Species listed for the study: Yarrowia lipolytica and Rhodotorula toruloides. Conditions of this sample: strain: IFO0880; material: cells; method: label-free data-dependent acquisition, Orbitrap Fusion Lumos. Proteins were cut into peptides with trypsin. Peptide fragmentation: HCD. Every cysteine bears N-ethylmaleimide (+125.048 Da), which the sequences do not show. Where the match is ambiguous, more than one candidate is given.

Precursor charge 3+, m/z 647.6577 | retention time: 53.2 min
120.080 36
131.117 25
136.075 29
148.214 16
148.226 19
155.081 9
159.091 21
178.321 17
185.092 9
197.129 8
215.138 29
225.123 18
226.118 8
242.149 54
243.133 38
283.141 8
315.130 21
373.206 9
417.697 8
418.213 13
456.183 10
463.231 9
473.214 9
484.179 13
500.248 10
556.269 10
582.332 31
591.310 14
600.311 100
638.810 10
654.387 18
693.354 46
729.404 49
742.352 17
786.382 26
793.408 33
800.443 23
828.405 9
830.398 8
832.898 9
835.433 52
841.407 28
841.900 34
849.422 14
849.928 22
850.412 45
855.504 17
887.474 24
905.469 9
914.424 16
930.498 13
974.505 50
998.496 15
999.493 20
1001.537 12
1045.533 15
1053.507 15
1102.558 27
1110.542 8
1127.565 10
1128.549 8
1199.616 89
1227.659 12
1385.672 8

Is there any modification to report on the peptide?
No, there is none to report.

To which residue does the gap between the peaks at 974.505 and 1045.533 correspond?
Gap: 71.028 | Match: alanine (A) | Residue mass: 71.037

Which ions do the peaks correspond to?
y6 at 582.332 | y7 +F at 729.404 | y8 +A at 800.443 | y9 +S at 887.474 | y10 +S at 974.505 | y11 +A at 1045.533 | y12 +G at 1102.558 | y13 +P at 1199.616 | y13 2+ at 600.311 | y14 2+ +W at 693.354 | y16 2+ +GE at 786.382 | y17 2+ +Q at 850.412 | b2 +LQ at 242.149 | b5 +QGE at 556.269 | b6 +W at 742.352 | y13-H2O 2+ at 591.310 | y17-H2O 2+ at 841.407 | y17-NH3 2+ at 841.900 | b2-NH3 at 225.123 | internal-PG at 155.081 | internal-PGA at 226.118 | internal-QGE at 315.130 | immonium F at 120.080 | immonium W at 159.091

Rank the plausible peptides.
LQQGEWPGASSAFGGHAIK (0.99)

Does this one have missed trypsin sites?
No site was missed.

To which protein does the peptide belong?
BY PROTMAP: gi|472585584|gb|EMS23135.1| G2/mitotic-specific cyclin 3/4 [Rhodosporidium toruloides NP11] gi|647400732|emb|CDR46453.1| RHTO0S12e04610g1_1 [Rhodosporidium toruloides] (FGENESH: predicted gene_14.74, A0A0K3CNT9, Rhodotorula toruloides), residues 182 to 200.